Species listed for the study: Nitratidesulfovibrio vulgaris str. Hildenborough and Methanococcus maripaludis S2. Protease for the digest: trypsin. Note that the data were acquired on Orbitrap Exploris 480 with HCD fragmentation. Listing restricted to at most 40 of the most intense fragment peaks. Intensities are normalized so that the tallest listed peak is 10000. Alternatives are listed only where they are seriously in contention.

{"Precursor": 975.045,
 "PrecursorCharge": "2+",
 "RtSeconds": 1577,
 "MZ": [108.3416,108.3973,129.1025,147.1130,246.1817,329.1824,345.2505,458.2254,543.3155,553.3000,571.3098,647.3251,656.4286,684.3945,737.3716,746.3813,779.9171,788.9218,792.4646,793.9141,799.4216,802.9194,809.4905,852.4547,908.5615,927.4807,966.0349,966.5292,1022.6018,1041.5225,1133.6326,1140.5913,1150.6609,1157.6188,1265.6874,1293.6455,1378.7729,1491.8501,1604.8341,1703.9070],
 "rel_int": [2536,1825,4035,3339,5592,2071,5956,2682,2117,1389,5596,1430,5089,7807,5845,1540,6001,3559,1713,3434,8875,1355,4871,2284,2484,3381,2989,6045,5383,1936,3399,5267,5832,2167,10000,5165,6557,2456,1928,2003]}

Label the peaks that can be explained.
129.1025 → y1-H2O
147.1130 → y1
246.1817 → y2
329.1824 → b3
345.2505 → y3
458.2254 → b4
543.3155 → a5
553.3000 → b5-H2O
571.3098 → b5
647.3251 → b11++
684.3945 → b6
737.3716 → b13-H2O++
746.3813 → b13++
792.4646 → y7-NH3
793.9141 → b14-H2O++
799.4216 → b7
802.9194 → b14++
809.4905 → y7
852.4547 → b15++
908.5615 → y8
927.4807 → b8
966.0349 → parent-H2O++
966.5292 → parent-NH3++
1022.6018 → y9
1041.5225 → b9
1133.6326 → y10-NH3
1140.5913 → b10
1150.6609 → y10
1265.6874 → y11
1293.6455 → b11
1378.7729 → y12
1491.8501 → y13
1604.8341 → b14
1703.9070 → b15

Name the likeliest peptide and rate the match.
KAEELLDQNVH[Oxidation]PTIVVK
Reliability: 0.90

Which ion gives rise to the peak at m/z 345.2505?
That's y3 at m/z 345.2505, in other words the last 3 residues (VVK), charge 1+.

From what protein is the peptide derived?
Thermosome subunit (H0S71_04300, A0A7J9S155, Methanococcus maripaludis), residues 106 to 122; it is shared, with other genes numbering 3.